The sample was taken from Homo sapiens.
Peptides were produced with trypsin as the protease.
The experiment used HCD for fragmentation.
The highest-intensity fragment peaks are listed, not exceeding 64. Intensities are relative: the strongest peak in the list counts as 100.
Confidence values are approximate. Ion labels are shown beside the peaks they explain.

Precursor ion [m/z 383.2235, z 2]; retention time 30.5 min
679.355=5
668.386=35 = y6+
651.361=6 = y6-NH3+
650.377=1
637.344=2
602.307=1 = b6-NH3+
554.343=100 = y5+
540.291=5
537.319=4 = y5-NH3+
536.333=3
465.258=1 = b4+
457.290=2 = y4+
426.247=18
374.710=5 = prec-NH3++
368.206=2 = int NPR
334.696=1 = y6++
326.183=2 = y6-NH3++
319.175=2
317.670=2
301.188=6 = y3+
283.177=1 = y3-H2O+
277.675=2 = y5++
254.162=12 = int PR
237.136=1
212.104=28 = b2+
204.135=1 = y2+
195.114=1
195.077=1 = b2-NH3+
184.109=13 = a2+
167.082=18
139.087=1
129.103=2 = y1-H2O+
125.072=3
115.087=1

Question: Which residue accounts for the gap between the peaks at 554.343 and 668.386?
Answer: Gap 114.043: asparagine (N), residue mass 114.043.

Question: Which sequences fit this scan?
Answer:
1. PNPRPGK (confidence 0.99)

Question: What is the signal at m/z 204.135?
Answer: Ion y2+ is the peak at m/z 204.135: the last 2 residues (GK), charge 1+.

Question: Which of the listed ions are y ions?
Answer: y2, y3, y4, y5 and y6.

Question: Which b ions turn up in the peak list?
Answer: b2 and b4.